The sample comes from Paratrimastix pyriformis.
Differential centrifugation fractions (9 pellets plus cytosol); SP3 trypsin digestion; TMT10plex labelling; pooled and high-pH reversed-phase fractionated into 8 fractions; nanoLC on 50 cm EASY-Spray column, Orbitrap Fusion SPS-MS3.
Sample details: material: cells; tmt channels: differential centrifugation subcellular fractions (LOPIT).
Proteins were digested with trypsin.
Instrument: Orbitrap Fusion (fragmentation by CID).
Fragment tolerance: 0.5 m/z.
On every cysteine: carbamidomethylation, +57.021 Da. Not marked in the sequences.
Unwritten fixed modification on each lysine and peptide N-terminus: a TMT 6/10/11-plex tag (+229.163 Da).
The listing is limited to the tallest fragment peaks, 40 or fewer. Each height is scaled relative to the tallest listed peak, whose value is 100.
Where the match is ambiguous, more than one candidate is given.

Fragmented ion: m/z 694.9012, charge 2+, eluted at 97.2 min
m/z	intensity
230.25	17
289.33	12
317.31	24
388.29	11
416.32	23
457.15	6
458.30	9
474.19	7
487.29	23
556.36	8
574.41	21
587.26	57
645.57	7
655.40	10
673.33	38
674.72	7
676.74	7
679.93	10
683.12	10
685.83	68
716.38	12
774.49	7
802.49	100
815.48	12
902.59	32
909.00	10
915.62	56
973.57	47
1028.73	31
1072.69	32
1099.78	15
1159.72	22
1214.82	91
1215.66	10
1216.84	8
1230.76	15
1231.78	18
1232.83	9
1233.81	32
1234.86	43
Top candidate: SVASVEILADR 0.99
Modifications: only the fixed ones; Theoretical neutral mass: 1387.7874 Da; Matched intensity: 78%; Bonds covered: 10 of 10; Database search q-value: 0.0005; From protein: Nuclear transport factor 2 (PAPYR_1340, A0ABQ8UTJ8); Neutral mass: 1387.788 Da; Termini: one end was not made by the enzyme; Order not fixed by the main ion series: none
Ion assignments:
802.49 → b6
1214.82 → b10
685.83 → precursor-H2O 2+
587.26 → y5
915.62 → b7
973.57 → y9
673.33 → b5
902.59 → y8
1072.69 → y10
1028.73 → b8
317.31 → b1
487.29 → b3 or y9 2+
416.32 → b2
574.41 → b4
1099.78 → b9
289.33 → a1
716.38 → y6
815.48 → y7
388.29 → a2
1215.66 → b10 iso1
655.40 → b5-H2O
556.36 → b4-H2O
474.19 → y4
774.49 → a6
645.57 → a5
457.15 → y4-NH3